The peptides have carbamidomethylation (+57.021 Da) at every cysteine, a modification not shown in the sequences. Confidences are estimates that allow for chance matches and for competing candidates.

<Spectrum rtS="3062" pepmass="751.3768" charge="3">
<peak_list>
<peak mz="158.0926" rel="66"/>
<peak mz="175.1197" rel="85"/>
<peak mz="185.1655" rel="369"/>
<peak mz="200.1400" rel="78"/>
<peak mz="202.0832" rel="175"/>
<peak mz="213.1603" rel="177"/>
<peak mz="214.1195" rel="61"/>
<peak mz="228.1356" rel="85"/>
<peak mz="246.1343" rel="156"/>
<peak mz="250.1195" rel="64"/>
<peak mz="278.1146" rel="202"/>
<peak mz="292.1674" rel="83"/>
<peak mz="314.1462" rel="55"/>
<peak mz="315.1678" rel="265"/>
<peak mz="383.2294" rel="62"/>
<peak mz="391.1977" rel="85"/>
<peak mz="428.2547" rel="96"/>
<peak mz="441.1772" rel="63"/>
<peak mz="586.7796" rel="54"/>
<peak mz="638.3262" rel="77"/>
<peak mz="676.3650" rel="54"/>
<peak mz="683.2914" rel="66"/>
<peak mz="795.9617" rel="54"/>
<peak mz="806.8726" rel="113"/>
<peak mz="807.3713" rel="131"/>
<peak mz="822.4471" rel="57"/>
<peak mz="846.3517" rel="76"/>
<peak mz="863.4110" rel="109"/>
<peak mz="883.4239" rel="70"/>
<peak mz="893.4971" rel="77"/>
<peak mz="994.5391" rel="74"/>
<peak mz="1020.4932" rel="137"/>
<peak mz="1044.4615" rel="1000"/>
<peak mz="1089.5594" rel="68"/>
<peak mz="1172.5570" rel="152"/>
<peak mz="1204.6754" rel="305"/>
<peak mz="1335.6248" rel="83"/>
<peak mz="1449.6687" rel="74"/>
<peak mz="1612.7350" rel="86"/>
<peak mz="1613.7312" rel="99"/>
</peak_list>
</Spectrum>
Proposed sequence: VLSNLIYNYKPTYCGYAGR (prob. 99%)
PTMs: only the fixed ones | Chemical formula: C103H154N26O29S | Monoisotopic mass: 2251.1096 Da | Matched intensity: 78% | Backbone bonds with an ion: 10 of 18 | Neutral mass: 2251.109 Da | Stretches of unproven order: V1-L2, S3-L5, P11-T12, C14-G18
Peak assignments: 158.0926 is y1-NH3; 175.1197 is y1; 185.1655 is a2; 200.1400 is int. NL-CO; 202.0832 is int. SN; 213.1603 is b2; 228.1356 is int. NL; 250.1195 is int. YN-CO; 278.1146 is int. YN; 292.1674 is int. YK; 315.1678 is int. LSN; 391.1977 is int. IYN; 428.2547 is int. LSNL; 441.1772 is int. YNY; 586.7796 is y10++; 683.2914 is y6; 806.8726 is y13++; 807.3713 is y13++ isotope; 846.3517 is y7; 863.4110 is y14++; 1020.4932 is y17++; 1044.4615 is y9; 1172.5570 is y10; 1335.6248 is y11; 1449.6687 is y12; 1612.7350 is y13; 1613.7312 is y13 isotope
Apparently also in the isolation window: NAQNYAIGSKPLTAALNVYSR (3+), giving 314.1462 is b3; 638.3262 is y5; 822.4471 is y7; 994.5391 is y9; 1204.6754 is y11

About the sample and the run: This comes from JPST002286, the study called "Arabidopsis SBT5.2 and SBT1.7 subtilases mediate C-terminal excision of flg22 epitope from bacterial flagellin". Recorded for this sample: organism: Arabidopsis thaliana; strain: Columbia; material: submerged culture medium; genotype: wild type; medium: B5 liquid medium with 1% sucrose; extract: Lys-C/trypsin digest. The proteins were cleaved with trypsin. Instrument = Q Exactive; fragmentation = HCD.